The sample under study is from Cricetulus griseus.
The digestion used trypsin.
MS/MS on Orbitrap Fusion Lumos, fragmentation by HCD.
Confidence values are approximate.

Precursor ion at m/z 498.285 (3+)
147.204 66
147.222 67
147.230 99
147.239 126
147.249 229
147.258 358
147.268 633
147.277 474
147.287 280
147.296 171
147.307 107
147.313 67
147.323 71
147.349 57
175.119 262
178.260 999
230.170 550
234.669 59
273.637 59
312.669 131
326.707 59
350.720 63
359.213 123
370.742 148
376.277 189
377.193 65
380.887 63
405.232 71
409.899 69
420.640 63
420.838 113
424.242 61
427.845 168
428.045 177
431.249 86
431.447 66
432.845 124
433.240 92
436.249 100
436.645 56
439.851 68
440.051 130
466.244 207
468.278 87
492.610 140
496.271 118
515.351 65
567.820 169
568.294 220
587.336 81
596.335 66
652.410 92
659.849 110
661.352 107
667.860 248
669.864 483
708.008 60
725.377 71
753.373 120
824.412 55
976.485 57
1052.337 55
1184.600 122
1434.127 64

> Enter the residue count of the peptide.
Residues: 8.

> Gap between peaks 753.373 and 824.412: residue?
The interval measures 71.039 and matches alanine (A), residue mass 71.037.

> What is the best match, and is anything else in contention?
(tmt)-EHQEAHRK(tmt)
Match confidence: confident
Competing matches: n/a

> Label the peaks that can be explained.
cleaved tag at 230.170, y1 at 376.277, y7 2+ at 567.820, y4 2+ at 370.742, precursor-NH3 3+ at 492.610, b3 2+ at 312.669, b1 at 359.213, b4 at 753.373, b2 at 496.271, y3-NH3 at 652.410, a2 at 468.278, a4 at 725.377, a3 at 596.335, b4 2+ at 377.193, y2-NH3 at 515.351, y3-NH3 2+ at 326.707, b5 at 824.412

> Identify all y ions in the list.
y1, y4 and y7.

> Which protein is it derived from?
Translation initiation factor IF-2, mitochondrial (Mtif2, A0A061IMM1), residues 476 to 483 (other genes whose proteins hold it: 1).

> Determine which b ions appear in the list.
b1, b2, b3, b4 and b5.